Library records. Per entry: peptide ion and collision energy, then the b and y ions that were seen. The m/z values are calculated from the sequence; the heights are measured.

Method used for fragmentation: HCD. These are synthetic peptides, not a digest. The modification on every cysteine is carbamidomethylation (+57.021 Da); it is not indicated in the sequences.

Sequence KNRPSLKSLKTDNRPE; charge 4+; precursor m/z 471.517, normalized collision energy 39
[148.060,0.02] y1+ / [245.113,0.33] y2+ / [348.711,0.02] b6++ / [399.246,0.04] b3+ / [401.214,0.08] y3+ / [412.759,0.02] b7++ / [430.217,0.11] y7++ / [456.275,0.07] b8++
[463.256,0.06] y12+++ / [486.759,0.02] y8++ / [494.951,0.01] b13+++ / [512.817,0.18] b9++ / [515.257,1.00] y4+ / [530.275,0.09] y9++ / [547.641,0.02] y14+++ / [583.331,0.02] b5+
[585.655,0.19] y15+++ / [594.323,0.07] y10++ / [630.284,0.54] y5+ / [696.415,0.29] b6+ / [731.332,0.89] y6+ / [742.907,0.03] y13++ / [824.510,0.04] b7+ / [859.427,0.20] y7+
[972.511,0.04] y8+ / [1024.626,0.03] b9+ / [1059.543,0.06] y9+

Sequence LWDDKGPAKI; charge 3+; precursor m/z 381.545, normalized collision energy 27
[132.102,0.49] y1+ / [214.647,0.12] y4++ / [243.158,0.07] y5++ / [260.197,0.49] y2+ / [300.171,0.30] b2+ / [307.205,0.14] y6++ / [331.234,0.20] y3+ / [364.719,0.31] y7++
[422.232,0.87] y8++ / [428.287,0.27] y4+ / [485.308,0.76] y5+ / [506.267,0.17] b9++ / [515.272,1.00] y9++ / [613.403,0.17] y6+ / [728.430,0.37] y7+ / [843.457,0.56] y8+

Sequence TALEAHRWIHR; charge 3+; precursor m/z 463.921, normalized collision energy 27
[173.092,0.16] b2+ / [175.119,0.06] y1+ / [286.176,0.02] b3+ / [312.178,0.01] y2+ / [384.225,0.02] y5++ / [390.212,0.01] b7++ / [415.219,0.01] b4+ / [425.262,0.01] y3+
[452.754,0.05] y6++ / [483.251,0.01] b8++ / [486.256,0.01] b5+ / [488.273,0.17] y7++ / [539.793,0.01] b9++ / [552.794,0.36] y8++ / [608.323,0.01] b10++ / [609.336,1.00] y9++
[611.341,0.02] y4+ / [623.315,0.01] b6+ / [644.855,0.24] y10++ / [1078.579,0.01] b9+

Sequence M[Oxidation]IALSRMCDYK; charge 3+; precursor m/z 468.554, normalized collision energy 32
[147.113,0.48] y1+ / [261.127,0.09] b2+ / [310.176,1.00] y2+ / [332.164,0.08] b3+ / [480.207,0.15] y7++ / [536.749,0.14] y8++ / [572.268,0.59] y9++ / [585.234,0.04] y4+
[628.810,0.09] y10++ / [716.274,0.03] y5+ / [959.407,0.10] y7+

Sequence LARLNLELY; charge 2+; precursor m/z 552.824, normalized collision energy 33
[182.081,0.41] y1+ / [185.128,0.01] b2+ / [284.682,0.02] b5++ / [295.165,0.20] y2+ / [341.224,0.06] b6++ / [341.230,0.06] b3+ / [405.745,0.06] b7++ / [454.314,0.02] b4+
[462.287,0.01] b8++ / [568.357,0.13] b5+ / [681.441,0.20] b6+ / [810.483,1.00] b7+ / [920.520,0.01] y7+ / [923.567,0.24] b8+ / [991.557,0.01] y8+

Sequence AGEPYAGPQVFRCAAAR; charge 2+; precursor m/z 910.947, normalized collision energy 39
[129.066,0.20] b2+ / [175.119,0.82] y1+ / [246.156,0.11] y2+ / [258.108,0.36] b3+ / [317.193,0.07] y3+ / [355.161,0.12] b4+ / [388.230,0.08] y4+ / [518.225,0.13] b5+
[548.261,0.22] y5+ / [588.309,0.14] y10++ / [589.262,0.12] b6+ / [616.819,0.18] y11++ / [652.338,0.15] y12++ / [782.396,1.00] y14++ / [1232.632,0.06] y11+

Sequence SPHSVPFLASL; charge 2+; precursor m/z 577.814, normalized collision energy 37
[110.071,0.12] H immonium / [132.102,0.47] y1+ / [185.092,0.02] b2+ / [219.134,1.00] y2+ / [290.171,0.06] y3+ / [303.156,0.12] b6++ / [322.151,0.20] b3+ / [376.690,0.05] b7++
[409.183,0.17] b4+ / [433.232,0.08] b8++ / [468.751,0.01] b9++ / [508.251,0.45] b5+ / [605.304,0.06] b6+ / [647.376,0.02] y6+ / [752.373,0.58] b7+ / [865.457,0.18] b8+
[936.494,0.07] b9+ / [1023.526,0.01] b10+

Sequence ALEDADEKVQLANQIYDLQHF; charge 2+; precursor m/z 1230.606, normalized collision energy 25
[303.145,0.66] y2+ / [544.288,0.40] y4+ / [744.305,0.36] b7+ / [822.378,0.45] y6+ / [872.400,0.14] b8+ / [923.478,0.60] y15++ / [935.462,0.13] y7+ / [971.468,0.59] b9+
[1016.510,0.45] y17++ / [1063.521,0.36] y8+ / [1099.527,0.57] b10+ / [1148.066,0.72] b20++ / [1177.564,0.38] y9+ / [1212.611,1.00] b11+ / [1248.601,0.56] y10+ / [1283.648,0.14] b12+
[1361.685,0.21] y11+ / [1489.743,0.20] y12+ / [1588.812,0.18] y13+ / [1638.833,0.18] b15+

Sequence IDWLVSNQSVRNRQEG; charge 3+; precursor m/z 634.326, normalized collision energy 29
[229.118,0.13] b2+ / [415.198,0.15] b3+ / [528.282,0.04] b4+ / [594.297,0.07] y10++ / [637.813,0.56] y11++ / [687.348,1.00] y12++ / [743.890,0.65] y13++ / [828.425,0.04] b7+
[836.929,0.56] y14++ / [894.443,0.42] y15++

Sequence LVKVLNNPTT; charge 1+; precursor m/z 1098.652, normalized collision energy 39
[213.160,0.39] b2+ / [221.113,0.12] y2+ / [318.166,0.42] y3+ / [341.255,0.46] b3+ / [440.323,1.00] b4+ / [553.407,0.18] b5+ / [667.450,0.05] b6+ / [781.493,0.06] b7+

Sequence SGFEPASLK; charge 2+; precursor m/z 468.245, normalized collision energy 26
[145.061,0.10] b2+ / [147.113,0.03] y1+ / [258.163,0.03] y5++ / [260.197,0.02] y2+ / [292.129,0.20] b3+ / [347.229,0.06] y3+ / [396.219,0.11] y7++ / [418.266,0.03] y4+
[421.172,0.08] b4+ / [424.729,0.01] y8++ / [515.319,1.00] y5+ / [589.262,0.01] b6+ / [644.361,0.41] y6+ / [676.294,0.01] b7+ / [789.378,0.01] b8+ / [791.430,0.22] y7+
[848.451,0.10] y8+

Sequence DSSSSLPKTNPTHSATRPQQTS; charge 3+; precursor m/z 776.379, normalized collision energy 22
[203.066,0.05] b2+ / [207.098,0.03] y2+ / [290.098,0.02] b3+ / [377.130,0.03] b4+ / [464.162,0.05] b5+ / [556.776,0.29] y10++ / [557.772,0.05] b11++ / [560.267,0.10] y5+
[577.246,0.09] b6+ / [608.296,0.05] b12++ / [655.826,0.08] y12++ / [676.826,0.24] b13++ / [720.342,0.20] b14++ / [755.860,0.07] b15++ / [763.371,0.07] y14++ / [806.384,0.06] b16++
[817.416,0.11] y7+ / [827.419,0.06] y15++ / [875.945,1.00] y16++ / [884.435,0.13] b17++ / [888.453,0.13] y8+ / [932.487,0.09] y17++ / [975.485,0.26] y9+ / [976.003,0.14] y18++
[996.990,0.04] b19++ / [1017.485,0.06] b10+ / [1019.519,0.11] y19++ / [1061.020,0.03] b20++ / [1063.035,0.04] y20++ / [1112.544,0.09] y10+ / [1215.585,0.06] b12+